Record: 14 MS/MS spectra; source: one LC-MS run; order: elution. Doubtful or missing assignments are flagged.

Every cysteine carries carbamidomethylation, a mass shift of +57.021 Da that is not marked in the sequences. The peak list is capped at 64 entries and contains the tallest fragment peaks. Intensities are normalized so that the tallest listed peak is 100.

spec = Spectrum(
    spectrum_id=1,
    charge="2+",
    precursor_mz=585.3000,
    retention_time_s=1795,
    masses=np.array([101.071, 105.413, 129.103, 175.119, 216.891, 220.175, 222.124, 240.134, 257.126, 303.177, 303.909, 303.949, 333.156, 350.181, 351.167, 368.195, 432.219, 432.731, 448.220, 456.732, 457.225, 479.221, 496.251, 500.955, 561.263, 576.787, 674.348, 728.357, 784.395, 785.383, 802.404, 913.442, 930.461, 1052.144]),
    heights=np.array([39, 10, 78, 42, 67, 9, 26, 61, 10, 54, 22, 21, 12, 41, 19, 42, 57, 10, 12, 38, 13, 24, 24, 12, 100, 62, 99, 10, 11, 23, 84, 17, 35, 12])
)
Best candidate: (pyro)-QKQQLEEQR
Est. probability: 99%
Fragment matches:
mz,ion
101.07,immonium Q
175.12,y1
222.12,b2-H2O
240.13,b2
257.13,int(QQ)
303.18,y2
350.18,b3-H2O
351.17,b3-NH3
368.20,b3
432.22,y3
456.73,y7-H2O++
457.23,y7-NH3++
479.22,b4-NH3
496.25,b4
561.26,y4
576.79,precursor-NH3++
674.35,y5
784.40,y6-H2O
785.38,y6-NH3
802.40,y6
913.44,y7-NH3
930.46,y7

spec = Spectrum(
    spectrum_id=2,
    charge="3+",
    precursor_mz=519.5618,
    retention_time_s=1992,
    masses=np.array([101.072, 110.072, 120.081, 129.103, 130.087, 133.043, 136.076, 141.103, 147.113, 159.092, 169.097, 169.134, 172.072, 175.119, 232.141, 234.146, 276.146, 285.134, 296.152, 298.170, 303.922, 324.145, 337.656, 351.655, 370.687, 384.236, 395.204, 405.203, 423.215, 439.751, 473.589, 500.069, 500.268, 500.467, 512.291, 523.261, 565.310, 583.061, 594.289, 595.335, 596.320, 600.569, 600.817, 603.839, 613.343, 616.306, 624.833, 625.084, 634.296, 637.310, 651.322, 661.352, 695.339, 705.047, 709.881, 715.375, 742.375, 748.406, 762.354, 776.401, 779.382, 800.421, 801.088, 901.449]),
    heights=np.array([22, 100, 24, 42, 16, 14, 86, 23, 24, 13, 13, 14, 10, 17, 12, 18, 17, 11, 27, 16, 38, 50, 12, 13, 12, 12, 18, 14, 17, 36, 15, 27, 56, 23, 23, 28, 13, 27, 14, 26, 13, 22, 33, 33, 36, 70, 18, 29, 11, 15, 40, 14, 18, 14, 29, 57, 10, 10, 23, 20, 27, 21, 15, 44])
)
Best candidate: CKHEFCTSCISK
Est. probability: 90%
Fragment matches:
mz,ion
110.07,immonium H
120.08,immonium F
129.10,y1-H2O
130.09,y1-NH3
133.04,a1
147.11,y1
234.15,y2
351.66,b5++
594.29,y5
695.34,y6
Probable co-eluting peptide: RINQTYQQQYGR (3+), giving y1 175.12, y2 232.14, b3 384.24, y3 395.20, b4 512.29, y4 523.26, b5 613.34, y5 651.32, b6 776.40, y6 779.38

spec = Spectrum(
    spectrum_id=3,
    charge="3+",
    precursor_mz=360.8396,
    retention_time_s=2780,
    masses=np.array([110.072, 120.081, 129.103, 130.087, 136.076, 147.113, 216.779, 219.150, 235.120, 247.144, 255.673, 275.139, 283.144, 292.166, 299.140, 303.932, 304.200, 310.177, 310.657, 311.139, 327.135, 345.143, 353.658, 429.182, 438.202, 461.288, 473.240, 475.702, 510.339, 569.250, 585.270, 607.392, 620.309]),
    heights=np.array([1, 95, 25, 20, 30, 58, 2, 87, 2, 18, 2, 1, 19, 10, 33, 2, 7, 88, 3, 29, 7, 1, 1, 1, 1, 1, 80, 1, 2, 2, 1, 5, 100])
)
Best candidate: LFNHFCSR
Est. probability: 90%
Fragment matches:
mz,ion
110.07,immonium H
120.08,immonium F
345.14,y5-NH3++
353.66,y5++
475.70,y7-NH3++
569.25,y4

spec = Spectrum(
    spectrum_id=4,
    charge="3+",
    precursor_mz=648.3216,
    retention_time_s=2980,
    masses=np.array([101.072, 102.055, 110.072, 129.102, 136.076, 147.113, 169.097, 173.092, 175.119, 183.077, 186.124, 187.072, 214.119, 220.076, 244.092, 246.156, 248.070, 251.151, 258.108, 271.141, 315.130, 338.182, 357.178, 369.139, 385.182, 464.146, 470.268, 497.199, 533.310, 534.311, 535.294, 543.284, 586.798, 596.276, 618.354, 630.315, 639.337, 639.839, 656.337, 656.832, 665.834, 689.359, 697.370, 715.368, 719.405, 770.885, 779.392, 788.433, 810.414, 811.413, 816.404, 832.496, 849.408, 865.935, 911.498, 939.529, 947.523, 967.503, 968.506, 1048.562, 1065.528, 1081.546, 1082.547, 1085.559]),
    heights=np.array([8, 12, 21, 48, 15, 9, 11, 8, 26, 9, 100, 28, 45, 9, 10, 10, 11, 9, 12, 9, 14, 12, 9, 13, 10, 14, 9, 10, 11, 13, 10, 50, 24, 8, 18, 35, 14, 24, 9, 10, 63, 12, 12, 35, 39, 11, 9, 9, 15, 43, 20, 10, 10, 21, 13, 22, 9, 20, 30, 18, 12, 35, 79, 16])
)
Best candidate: RRQEEEAAVLEAGEEAR
Est. probability: 60%
Fragment matches:
mz,ion
101.07,immonium Q
102.06,immonium E
175.12,y1
246.16,y2
656.34,b11++
849.41,b15++

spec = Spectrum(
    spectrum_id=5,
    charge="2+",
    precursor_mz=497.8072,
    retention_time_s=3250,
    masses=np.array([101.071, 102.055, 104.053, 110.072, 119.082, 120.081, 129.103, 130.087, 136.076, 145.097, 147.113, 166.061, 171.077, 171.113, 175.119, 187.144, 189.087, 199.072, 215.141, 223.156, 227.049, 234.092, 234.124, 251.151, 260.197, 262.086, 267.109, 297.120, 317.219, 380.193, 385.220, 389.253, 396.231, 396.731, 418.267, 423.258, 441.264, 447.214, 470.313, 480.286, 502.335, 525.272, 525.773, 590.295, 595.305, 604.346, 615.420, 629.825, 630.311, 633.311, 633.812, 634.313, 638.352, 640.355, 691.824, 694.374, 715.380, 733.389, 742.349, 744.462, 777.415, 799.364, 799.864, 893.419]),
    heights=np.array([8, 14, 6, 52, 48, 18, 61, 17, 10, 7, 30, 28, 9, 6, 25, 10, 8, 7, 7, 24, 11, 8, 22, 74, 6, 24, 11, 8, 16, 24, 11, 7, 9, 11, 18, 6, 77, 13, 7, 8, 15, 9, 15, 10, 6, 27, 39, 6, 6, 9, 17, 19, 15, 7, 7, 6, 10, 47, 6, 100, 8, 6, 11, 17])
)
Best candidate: LHELIITR
Est. probability: 99%
Fragment matches:
mz,ion
102.06,immonium E
110.07,immonium H
175.12,y1
223.16,a2
251.15,b2
380.19,b3
389.25,y3
441.26,y7++
502.34,y4
615.42,y5
744.46,y6

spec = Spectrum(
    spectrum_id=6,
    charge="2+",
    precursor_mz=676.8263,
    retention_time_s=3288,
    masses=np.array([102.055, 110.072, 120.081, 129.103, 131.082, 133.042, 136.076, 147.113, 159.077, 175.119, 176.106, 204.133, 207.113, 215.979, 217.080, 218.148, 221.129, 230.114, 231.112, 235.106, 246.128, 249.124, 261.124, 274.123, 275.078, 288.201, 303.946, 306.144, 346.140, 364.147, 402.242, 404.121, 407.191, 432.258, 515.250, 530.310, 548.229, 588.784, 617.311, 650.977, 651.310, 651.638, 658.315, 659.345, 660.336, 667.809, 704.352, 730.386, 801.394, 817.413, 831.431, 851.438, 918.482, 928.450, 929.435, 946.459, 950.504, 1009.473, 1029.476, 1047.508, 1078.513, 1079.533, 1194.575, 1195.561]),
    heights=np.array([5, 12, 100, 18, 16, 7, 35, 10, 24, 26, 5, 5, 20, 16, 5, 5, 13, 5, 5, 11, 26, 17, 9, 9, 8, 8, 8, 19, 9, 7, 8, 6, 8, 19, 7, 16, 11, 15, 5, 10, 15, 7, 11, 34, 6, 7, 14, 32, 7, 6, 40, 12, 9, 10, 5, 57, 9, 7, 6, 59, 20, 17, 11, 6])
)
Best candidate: SAFTDTAEQNIR
Est. probability: 99%
Fragment matches:
mz,ion
102.06,immonium E
120.08,immonium F
131.08,a2
159.08,b2
175.12,y1
217.08,int(TD)
221.13,int(FT-CO)
231.11,int(FT-H2O)
249.12,int(FT)
288.20,y2
306.14,b3
346.14,int(FTD-H2O)
364.15,int(FTD)
402.24,y3
407.19,b4
515.25,y9-H2O++
530.31,y4
588.78,y10-H2O++
659.35,y5
667.81,precursor-H2O++
730.39,y6
831.43,y7
928.45,y8-H2O
929.44,y8-NH3
946.46,y8
1047.51,y9
1194.58,y10

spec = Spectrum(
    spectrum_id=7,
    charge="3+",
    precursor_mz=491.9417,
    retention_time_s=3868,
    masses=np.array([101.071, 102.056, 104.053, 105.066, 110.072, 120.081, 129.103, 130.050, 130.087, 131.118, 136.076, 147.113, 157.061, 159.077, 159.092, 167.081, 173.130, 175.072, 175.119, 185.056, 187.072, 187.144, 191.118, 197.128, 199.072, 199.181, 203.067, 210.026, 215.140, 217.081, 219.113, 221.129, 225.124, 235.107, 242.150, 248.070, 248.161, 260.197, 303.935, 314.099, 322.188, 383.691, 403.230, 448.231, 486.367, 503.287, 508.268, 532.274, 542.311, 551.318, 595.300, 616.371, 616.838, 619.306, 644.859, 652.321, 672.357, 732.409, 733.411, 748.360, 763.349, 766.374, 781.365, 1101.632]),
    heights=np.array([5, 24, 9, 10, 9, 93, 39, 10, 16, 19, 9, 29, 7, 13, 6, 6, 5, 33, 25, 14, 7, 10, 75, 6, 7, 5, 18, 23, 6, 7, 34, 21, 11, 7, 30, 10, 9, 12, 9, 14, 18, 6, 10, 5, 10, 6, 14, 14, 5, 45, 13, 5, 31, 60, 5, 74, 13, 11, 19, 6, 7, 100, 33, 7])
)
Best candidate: LQMPTADRVTLTK
Est. probability: 90%
Fragment matches:
mz,ion
101.07,immonium Q
104.05,immonium M
129.10,y1-H2O
130.09,y1-NH3
147.11,y1
225.12,b2-NH3
242.15,b2
248.16,y2
448.23,b8-H2O++
542.31,y10-H2O++
551.32,y10++
616.84,y11++
672.36,y12-NH3++
1101.63,y10
Probable co-eluting peptide: DSEGSWFR (2+), giving y1 175.12, b2 203.07, y2 322.19, y3 508.27, y4 595.30, y5 652.32, y6 781.37

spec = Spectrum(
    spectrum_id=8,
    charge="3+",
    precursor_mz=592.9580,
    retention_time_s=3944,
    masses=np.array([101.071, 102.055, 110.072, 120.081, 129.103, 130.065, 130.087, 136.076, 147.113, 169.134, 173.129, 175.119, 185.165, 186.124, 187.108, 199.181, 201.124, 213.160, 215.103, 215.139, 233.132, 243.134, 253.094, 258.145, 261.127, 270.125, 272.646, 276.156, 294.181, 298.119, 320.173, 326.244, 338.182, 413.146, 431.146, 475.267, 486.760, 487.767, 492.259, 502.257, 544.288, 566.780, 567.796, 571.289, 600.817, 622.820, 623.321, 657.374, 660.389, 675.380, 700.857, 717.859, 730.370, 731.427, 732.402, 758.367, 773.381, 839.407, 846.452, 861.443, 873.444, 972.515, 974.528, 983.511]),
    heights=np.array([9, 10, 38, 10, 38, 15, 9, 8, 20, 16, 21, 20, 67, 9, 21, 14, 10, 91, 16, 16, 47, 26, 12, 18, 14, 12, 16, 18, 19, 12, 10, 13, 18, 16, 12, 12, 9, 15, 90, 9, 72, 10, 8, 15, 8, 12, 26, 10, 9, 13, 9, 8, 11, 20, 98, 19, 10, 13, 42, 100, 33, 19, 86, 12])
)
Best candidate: M(ox)LDAEDIVGTARPDEK selected as M+1
Est. probability: 90%
Fragment matches:
mz,ion
102.06,immonium E
129.10,y1-H2O
130.09,y1-NH3
147.11,y1
233.13,a2
258.15,y2-H2O
261.13,b2
276.16,y2
486.76,y9++
571.29,precursor-CH4SO+++
600.82,y11++
700.86,y13++
758.37,y14++
873.44,y8
972.52,y9
Probable co-eluting peptide: VLIEGSINSVR (2+), giving y1 175.12, b2 213.16, b3 326.24, y4 475.27, y6 675.38, y7 732.40, y8 861.44, y9 974.53

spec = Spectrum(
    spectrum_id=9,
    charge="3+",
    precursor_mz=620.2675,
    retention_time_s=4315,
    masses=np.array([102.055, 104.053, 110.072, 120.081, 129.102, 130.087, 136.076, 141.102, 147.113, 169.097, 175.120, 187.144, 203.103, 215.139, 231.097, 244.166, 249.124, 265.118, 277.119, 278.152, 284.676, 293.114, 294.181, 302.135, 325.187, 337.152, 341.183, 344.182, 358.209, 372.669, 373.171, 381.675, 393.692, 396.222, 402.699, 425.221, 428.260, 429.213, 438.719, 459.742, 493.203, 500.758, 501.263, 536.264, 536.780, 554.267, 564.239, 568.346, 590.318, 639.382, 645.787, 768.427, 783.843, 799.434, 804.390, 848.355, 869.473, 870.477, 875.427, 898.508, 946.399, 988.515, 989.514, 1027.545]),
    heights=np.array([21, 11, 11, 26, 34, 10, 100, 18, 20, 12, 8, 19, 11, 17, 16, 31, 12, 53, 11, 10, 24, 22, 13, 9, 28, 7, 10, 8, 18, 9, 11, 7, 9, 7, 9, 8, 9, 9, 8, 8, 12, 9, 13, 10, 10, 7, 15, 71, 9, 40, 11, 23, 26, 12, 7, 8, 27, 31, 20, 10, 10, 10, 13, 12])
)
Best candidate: YEFESEKNYDEFMK
Est. probability: 99%
Fragment matches:
mz,ion
102.06,immonium E
104.05,immonium M
120.08,immonium F
129.10,y1-H2O
130.09,y1-NH3
136.08,immonium Y
147.11,y1
265.12,a2
278.15,y2
293.11,b2
425.22,y3
554.27,y4
645.79,y10++
783.84,y12++
946.40,y7

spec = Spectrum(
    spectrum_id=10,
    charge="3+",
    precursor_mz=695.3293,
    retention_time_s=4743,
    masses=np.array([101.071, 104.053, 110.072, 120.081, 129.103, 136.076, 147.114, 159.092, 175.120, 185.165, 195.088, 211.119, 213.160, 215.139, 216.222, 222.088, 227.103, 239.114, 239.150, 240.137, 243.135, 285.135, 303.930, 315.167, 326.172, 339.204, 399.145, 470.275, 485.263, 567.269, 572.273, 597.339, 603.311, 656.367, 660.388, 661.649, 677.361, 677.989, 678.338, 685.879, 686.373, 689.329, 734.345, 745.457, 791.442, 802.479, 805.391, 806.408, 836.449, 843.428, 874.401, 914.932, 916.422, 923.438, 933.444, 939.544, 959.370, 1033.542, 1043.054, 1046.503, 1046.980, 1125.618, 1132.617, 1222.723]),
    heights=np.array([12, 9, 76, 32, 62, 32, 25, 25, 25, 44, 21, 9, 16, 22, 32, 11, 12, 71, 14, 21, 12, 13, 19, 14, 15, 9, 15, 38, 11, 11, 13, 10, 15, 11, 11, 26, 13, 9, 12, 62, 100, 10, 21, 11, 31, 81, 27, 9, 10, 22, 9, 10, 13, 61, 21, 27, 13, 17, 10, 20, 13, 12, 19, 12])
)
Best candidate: THCCLTDAWHGGSSLLLR
Est. probability: 90%
Fragment matches:
mz,ion
110.07,immonium H
159.09,immonium W
175.12,y1
211.12,a2
239.11,b2
399.15,b3
470.28,y9++
661.65,y17+++
689.33,precursor-H2O+++
745.46,y7
802.48,y8
843.43,y15++
914.93,y16-NH3++
923.44,y16++
939.54,y9
959.37,b8
1125.62,y10

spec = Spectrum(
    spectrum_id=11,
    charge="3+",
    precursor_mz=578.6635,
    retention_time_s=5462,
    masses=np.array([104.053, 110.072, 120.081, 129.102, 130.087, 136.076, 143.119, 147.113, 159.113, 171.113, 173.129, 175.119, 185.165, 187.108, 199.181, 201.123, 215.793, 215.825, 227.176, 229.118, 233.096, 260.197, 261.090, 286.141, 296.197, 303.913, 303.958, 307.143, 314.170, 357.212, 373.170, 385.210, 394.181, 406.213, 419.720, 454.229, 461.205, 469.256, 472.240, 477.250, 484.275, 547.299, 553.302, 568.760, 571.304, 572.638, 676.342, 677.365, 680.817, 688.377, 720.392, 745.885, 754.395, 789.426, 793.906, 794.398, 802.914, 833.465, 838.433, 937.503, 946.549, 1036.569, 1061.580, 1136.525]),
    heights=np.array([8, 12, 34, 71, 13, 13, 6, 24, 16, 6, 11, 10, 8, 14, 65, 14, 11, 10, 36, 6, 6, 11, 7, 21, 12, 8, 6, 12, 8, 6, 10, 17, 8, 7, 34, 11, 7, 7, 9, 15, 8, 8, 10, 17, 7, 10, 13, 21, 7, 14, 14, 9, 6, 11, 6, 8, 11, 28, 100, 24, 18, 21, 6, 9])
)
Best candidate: ILSVADVVVPGHGAPFR
Est. probability: 90%
Fragment matches:
mz,ion
110.07,immonium H
120.08,immonium F
175.12,y1
199.18,a2
227.18,b2
286.14,int(VAD)
296.20,b3-H2O
314.17,int(DVV)
373.17,int(SVAD)
385.21,int(VADV)
419.72,y8++
469.26,y9++
547.30,y5
745.89,y15-NH3++
838.43,y8
937.50,y9
1036.57,y10

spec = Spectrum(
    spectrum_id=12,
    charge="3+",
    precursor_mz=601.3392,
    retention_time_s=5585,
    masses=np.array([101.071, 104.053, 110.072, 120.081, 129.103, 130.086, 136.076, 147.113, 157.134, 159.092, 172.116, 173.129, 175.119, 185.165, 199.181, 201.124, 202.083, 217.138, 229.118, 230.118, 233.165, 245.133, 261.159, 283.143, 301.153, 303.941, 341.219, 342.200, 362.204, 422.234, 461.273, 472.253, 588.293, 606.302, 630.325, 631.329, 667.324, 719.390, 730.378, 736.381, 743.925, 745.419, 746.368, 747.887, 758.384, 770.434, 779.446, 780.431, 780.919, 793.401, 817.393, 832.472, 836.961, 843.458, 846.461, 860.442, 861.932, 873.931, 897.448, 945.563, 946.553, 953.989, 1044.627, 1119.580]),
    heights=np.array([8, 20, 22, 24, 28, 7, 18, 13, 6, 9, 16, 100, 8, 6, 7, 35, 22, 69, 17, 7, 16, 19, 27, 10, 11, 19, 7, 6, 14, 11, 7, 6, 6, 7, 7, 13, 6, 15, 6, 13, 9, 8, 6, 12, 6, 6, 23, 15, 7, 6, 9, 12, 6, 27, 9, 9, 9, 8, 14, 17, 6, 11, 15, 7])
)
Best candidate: MLASQNIVLILCGNKK
Est. probability: 99%
Fragment matches:
mz,ion
101.07,immonium Q
104.05,immonium M
129.10,y1-H2O
130.09,y1-NH3
147.11,y1
217.14,a2
245.13,b2
606.30,y5
719.39,y6
743.93,y13++
758.38,b7
770.43,y14-H2O++
779.45,y14++
832.47,y7
945.56,y8
1044.63,y9

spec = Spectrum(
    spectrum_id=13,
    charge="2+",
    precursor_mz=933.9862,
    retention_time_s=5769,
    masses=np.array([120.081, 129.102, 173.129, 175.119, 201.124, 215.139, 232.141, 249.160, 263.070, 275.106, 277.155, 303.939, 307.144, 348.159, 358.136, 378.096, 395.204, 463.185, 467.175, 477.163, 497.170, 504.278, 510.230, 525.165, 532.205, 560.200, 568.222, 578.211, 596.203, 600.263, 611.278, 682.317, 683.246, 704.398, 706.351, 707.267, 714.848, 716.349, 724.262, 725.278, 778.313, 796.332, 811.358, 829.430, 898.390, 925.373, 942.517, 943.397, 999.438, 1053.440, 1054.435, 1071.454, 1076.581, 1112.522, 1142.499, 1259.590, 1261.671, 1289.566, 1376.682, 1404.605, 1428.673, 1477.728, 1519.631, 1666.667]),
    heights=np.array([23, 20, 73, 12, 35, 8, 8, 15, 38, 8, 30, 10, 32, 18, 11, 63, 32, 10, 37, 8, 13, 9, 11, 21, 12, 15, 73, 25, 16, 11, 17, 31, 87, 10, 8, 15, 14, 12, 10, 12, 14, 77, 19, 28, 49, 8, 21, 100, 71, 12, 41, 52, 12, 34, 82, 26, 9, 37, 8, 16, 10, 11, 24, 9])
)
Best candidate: IYITDGQMQLTVLTDR
Est. probability: 90%
Fragment matches:
mz,ion
175.12,y1
249.16,a2
277.16,b2
504.28,y4
704.40,y6
1076.58,y9
1261.67,y11
1376.68,y12
1477.73,y13
Probable co-eluting peptide: TVM(ox)DDFAQFLDTCCK (2+), giving b2 201.12, y2 307.14, b3 348.16, b4 463.19, y3 467.18, y4 568.22, b5 578.21, y5 683.25, b6 725.28, y6 796.33, y7 943.40, b9 1071.45, y9 1142.50, y10 1289.57, y12 1519.63, y13 1666.67

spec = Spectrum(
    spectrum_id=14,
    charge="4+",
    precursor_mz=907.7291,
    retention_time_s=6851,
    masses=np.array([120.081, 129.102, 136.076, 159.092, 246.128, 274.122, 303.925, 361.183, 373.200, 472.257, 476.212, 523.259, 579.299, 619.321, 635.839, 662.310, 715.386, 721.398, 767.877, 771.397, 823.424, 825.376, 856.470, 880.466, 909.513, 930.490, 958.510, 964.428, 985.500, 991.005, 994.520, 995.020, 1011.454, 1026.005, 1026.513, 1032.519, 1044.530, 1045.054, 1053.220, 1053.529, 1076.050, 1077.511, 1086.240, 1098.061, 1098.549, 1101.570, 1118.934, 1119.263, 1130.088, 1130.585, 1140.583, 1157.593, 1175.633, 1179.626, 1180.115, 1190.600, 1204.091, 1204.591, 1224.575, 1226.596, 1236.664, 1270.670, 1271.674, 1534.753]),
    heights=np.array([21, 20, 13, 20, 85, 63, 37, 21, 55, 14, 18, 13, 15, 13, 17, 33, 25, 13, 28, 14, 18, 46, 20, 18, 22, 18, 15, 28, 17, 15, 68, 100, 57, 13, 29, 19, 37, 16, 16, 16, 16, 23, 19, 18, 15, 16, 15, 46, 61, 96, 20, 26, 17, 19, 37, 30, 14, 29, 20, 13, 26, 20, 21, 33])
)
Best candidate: CIVVEEGKEILVGDVGATITDPFKHFVGMLPEK
Est. probability: 90%
Fragment matches:
mz,ion
120.08,immonium F
129.10,y1-H2O
246.13,a2
274.12,b2
472.26,b4
579.30,b10++
635.84,b11++
715.39,y12++
771.40,b14++
823.42,y14++
930.49,y16++
994.52,y18++
995.02,y18++ M+1
1101.57,y20++
1118.93,y31+++
1119.26,y31+++ M+1
1130.09,y21++
1130.59,y21++ M+1
1157.59,b10
1179.63,y22++
1270.67,b11
1271.67,b11 M+1

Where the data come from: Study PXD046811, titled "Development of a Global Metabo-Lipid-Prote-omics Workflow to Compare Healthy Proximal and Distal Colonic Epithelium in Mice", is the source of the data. organism=Mus musculus. Sample details: genotype: wild type; health: healthy. Proteins were subjected to digestion with trypsin. Fragment spectra were generated by HCD and measured on Q Exactive HF-X.